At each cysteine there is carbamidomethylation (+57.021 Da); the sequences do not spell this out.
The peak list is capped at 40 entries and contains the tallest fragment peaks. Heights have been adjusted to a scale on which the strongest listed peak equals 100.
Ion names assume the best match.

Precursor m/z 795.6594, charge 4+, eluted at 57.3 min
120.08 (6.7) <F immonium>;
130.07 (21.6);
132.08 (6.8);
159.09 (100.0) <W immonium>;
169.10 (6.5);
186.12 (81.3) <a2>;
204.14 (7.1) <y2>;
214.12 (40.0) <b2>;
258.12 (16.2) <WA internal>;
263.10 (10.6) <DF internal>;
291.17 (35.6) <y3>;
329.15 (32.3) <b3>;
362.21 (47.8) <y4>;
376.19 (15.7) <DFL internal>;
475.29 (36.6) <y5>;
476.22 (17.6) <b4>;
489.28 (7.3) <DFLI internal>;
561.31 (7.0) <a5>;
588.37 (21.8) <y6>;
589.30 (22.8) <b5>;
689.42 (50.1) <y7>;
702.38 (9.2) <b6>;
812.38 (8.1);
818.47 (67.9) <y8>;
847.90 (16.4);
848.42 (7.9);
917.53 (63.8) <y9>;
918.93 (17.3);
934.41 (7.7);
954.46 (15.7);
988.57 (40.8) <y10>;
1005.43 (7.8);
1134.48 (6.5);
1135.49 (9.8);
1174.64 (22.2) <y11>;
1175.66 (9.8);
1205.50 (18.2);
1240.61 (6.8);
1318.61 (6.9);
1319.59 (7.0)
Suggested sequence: NVDFLIAEYFEHVEEAVWAVETLIASGK (99%)
Modifications: none
Elemental formula: C148H219N33O45
Theoretical neutral mass: 3178.5863 Da
Precursor error: +7.0 ppm
Intensity explained: 81%
Protein: Betaine--homocysteine S-methyltransferase 1 (BHMT, Q93088)
Measured neutral mass: 3178.608 Da
Order taken from the database: N1-V2, A7-V17, G27-K28

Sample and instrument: This sample is of Homo sapiens origin. The digest was prepared with trypsin. The method of fragmentation was HCD.